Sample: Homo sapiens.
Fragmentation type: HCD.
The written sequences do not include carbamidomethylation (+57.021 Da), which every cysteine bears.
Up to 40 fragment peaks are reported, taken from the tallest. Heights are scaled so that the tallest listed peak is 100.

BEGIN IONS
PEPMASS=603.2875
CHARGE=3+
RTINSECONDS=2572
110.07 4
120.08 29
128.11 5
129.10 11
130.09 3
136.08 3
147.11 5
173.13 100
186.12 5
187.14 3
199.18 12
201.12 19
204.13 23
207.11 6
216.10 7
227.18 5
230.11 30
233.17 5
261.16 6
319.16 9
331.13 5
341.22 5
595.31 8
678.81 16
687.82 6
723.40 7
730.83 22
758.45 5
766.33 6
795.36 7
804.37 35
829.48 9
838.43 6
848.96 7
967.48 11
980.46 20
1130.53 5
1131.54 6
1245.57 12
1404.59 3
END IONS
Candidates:
  SIFSQDYEDKYLDGK [99%]
Modified residues: none; Molecular formula: C81H118N18O29; Monoisotopic mass: 1806.8312 Da; Mass error: +5.2 ppm; Bonds covered: 11 of 14; Measured neutral mass: 1806.841 Da; Stretches of unproven order: S1-I2, S4-Q5, Y11-L12
Marked peaks: 173.13 -> a2+; 804.37 -> y13++; 120.08 -> imm. F; 204.13 -> y2+; 730.83 -> y12++; 201.12 -> b2+; 678.81 -> y11-NH3++; 1245.57 -> y10+; 129.10 -> y1-H2O+; 967.48 -> y8+; 319.16 -> y3+; 595.31 -> y5+; 216.10 -> SQ internal; 723.40 -> y6+; 795.36 -> y13-H2O++; 838.43 -> y7+; 261.16 -> IF internal; 1131.54 -> y9+ isotope; 1130.53 -> y9+; 331.13 -> SQD internal; 147.11 -> y1+; 186.12 -> y2-H2O+; 233.17 -> IF-CO internal; 136.08 -> imm. Y; 130.09 -> y1-NH3+